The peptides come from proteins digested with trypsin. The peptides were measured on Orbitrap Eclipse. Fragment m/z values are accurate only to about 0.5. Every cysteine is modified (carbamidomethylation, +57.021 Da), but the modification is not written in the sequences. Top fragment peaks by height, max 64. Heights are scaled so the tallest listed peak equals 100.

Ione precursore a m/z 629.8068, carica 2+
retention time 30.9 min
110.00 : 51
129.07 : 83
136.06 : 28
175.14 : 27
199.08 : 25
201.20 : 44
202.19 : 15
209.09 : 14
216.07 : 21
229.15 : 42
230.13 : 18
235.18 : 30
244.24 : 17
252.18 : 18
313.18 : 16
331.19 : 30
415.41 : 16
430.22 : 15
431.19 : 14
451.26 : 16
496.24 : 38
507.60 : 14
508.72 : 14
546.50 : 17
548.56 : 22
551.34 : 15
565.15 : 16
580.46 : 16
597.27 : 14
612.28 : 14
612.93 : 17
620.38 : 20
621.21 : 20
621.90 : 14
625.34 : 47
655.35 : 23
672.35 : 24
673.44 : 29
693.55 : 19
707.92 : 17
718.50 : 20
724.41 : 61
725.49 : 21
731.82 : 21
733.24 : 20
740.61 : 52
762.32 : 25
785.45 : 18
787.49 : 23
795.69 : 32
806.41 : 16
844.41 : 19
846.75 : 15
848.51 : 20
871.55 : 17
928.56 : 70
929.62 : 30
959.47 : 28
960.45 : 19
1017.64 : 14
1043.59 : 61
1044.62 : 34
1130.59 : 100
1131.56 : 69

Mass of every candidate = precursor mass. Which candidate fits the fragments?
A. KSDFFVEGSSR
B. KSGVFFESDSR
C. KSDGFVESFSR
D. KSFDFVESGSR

C - KSDGFVESFSR.

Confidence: firm
Fragment matches:
- y1, 175.14
- y4, 496.24
- y5, 625.34
- y6, 724.41
- y7, 871.55
- y8, 928.56
- y9, 1043.59
- y10, 1130.59
- b2, 216.07
- b3, 331.19
- b2-NH3, 199.08
- b3-H2O, 313.18
- y6 isotope, 725.49
- y8 isotope, 929.62
- y9 isotope, 1044.62
- y10 isotope, 1131.56